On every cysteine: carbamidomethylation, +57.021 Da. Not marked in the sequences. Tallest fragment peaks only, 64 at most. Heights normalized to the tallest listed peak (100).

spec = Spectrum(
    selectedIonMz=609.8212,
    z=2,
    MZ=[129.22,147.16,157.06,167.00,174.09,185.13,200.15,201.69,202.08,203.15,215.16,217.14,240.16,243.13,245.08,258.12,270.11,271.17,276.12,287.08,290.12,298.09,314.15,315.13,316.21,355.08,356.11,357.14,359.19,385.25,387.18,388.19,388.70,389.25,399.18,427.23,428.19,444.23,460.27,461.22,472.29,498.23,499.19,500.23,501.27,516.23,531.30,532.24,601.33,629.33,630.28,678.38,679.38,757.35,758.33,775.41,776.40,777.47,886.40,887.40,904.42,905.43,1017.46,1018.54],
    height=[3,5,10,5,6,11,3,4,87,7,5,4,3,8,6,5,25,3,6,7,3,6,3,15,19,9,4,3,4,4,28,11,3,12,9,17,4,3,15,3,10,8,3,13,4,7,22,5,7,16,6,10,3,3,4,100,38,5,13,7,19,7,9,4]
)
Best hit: SNIEPFAALEK (prob. 0.99)
Mods: none
Calculated mass: 1217.6292 Da
Precursor mass error: -1.1 ppm
Share of listed intensity explained: 64%
Cleavages seen: 9 of 10
Taxon: Trichodesmium erythraeum
Observed mass: 1217.628 Da
Stretches of unproven order: S1-N2
Marked peaks:
147.16: y1
174.09: a2
185.13: b2-NH3
202.08: b2
258.12: y2-H2O
276.12: y2
287.08: a3
298.09: b3-NH3
315.13: b3
389.25: y3
427.23: b4-NH3
428.19: b4-NH3 iso1
444.23: b4
460.27: y4
461.22: y4 iso1
500.23: y9-H2O++
531.30: y5
532.24: y5 iso1
678.38: y6
679.38: y6 iso1
757.35: y7-H2O
758.33: y7-NH3
775.41: y7
776.40: y7 iso1
886.40: y8-H2O
904.42: y8
905.43: y8 iso1
1017.46: y9
1018.54: y9 iso1

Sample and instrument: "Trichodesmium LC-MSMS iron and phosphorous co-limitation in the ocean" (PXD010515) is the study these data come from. Organism: Trichodesmium erythraeum IMS101. Conditions of this sample: strain: IMS101. Enzymatic digestion was performed using trypsin. The data come from Orbitrap Fusion. MS2 resolution: low (0.5 m/z tolerance).